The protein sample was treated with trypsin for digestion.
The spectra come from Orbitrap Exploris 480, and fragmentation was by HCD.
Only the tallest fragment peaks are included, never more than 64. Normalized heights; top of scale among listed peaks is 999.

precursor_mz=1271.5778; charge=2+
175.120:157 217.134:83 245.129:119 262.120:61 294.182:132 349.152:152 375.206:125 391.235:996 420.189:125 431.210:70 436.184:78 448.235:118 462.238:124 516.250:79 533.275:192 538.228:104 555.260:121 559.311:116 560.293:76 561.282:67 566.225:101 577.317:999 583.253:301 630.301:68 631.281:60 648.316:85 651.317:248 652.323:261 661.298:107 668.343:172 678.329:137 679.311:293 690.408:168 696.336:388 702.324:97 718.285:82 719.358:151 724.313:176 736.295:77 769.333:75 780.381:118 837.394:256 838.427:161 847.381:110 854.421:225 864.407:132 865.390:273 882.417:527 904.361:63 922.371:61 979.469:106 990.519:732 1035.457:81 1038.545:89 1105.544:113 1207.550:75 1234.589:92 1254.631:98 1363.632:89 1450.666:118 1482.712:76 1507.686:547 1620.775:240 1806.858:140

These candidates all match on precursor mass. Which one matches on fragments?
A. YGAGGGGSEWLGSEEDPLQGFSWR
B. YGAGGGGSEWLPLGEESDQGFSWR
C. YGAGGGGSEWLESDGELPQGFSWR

Best fit: A
Number of matched b and y ions: 16 for A, 11 for B and 12 for C.

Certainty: 90%
Peaks accounted for:
| m/z | ion |
|---|---|
| 175.120 | y1 |
| 448.235 | y3 |
| 652.323 | y5 |
| 780.381 | y6 |
| 990.519 | y8 |
| 1105.544 | y9 |
| 1234.589 | y10 |
| 1363.632 | y11 |
| 1450.666 | y12 |
| 1507.686 | y13 |
| 1620.775 | y14 |
| 1806.858 | y15 |
| 349.152 | b4 |
| 736.295 | b9 |
| 922.371 | b10 |
| 1035.457 | b11 |
| 431.210 | y3-17 |
| 718.285 | b9-18 |
| 904.361 | b10-18 |
| 420.189 | QGFS internal |
| 516.250 | SEWL internal |